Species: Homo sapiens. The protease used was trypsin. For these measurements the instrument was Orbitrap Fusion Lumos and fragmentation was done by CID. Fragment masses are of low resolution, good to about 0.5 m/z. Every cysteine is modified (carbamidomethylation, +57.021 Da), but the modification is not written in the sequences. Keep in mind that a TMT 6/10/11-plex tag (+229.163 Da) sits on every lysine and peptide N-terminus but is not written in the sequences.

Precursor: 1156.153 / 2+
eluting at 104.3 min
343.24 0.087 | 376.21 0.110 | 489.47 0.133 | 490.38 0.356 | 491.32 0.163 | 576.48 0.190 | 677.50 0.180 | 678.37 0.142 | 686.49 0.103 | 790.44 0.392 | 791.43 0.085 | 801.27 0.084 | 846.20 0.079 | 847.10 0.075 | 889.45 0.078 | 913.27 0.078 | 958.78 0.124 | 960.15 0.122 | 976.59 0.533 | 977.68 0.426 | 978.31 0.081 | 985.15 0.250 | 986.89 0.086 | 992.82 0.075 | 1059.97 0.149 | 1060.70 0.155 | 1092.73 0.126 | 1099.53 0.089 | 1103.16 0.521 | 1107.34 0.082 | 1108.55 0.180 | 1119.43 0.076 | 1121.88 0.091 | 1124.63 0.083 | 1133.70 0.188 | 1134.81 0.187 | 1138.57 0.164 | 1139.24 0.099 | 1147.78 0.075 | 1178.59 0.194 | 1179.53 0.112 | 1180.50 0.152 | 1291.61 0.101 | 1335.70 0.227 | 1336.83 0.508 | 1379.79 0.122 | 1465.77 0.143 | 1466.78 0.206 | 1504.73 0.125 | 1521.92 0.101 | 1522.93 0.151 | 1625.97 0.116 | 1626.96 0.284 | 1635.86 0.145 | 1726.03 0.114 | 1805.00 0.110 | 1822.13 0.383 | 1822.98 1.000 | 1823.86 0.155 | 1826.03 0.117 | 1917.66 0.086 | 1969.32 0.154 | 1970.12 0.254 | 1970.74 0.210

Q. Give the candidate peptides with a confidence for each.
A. IFPVCSSLSDSVITSLK
Confidence: confident, 99%
Other contenders: nothing close

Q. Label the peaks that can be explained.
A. 343.24 b1; 376.21 y1; 489.47 y2; 490.38 b2; 576.48 y3; 677.50 y4; 686.49 b4; 790.44 y5; 791.43 y5 M+1; 889.45 y6; 976.59 y7; 985.15 y16++; 1133.70 b8; 1178.59 y9; 1179.53 y9 M+1; 1335.70 b10; 1465.77 y12; 1521.92 b12; 1625.97 y13; 1805.00 b15-H2O or y15-NH3; 1822.13 y15; 1822.98 b15; 1823.86 b15 M+1

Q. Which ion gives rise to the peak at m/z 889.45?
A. Assignment for m/z 889.45: y6, i.e. the last 6 residues (VITSLK), charge 1+.